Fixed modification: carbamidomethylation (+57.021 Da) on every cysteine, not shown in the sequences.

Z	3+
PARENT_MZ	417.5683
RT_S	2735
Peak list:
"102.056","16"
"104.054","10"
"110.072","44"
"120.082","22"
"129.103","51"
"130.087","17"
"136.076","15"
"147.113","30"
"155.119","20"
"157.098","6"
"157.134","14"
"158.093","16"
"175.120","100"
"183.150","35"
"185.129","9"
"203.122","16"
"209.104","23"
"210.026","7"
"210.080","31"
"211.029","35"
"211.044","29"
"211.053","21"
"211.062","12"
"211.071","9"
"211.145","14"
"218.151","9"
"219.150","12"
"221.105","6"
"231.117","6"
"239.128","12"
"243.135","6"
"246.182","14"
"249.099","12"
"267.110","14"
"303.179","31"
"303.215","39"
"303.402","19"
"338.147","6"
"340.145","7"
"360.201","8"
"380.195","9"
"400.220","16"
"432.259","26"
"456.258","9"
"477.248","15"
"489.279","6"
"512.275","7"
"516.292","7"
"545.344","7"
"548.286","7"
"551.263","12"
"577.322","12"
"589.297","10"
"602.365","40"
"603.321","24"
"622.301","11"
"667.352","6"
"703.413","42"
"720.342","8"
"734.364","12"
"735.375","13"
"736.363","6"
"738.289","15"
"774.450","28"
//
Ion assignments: immonium E at 102.056; immonium H at 110.072; y1-NH3 at 158.093; y1 at 175.120; a2 at 183.150; b2 at 211.145; b4++ at 239.128; y2 at 303.215; int. EHA at 338.147; int. LEH at 380.195; y3 at 432.259; y8++ at 456.258; b4 at 477.248; y4 at 545.344; b5 at 548.286; y10++ at 577.322; y5 at 602.365; y6 at 703.413; y7 at 774.450
Sequence: PLEHATGIEKR
Posterior probability: 0.99
Chemical formula: C54H91N17O17 | Precursor error: +4.1 ppm | Species: Drosophila melanogaster | Observed mass: 1249.683 Da | Cleavage: one end was not made by the enzyme | Stretches of unproven order: none

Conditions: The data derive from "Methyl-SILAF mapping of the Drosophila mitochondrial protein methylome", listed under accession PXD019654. Source organism: Drosophila melanogaster. Digested with trypsin. Dissociation method: HCD.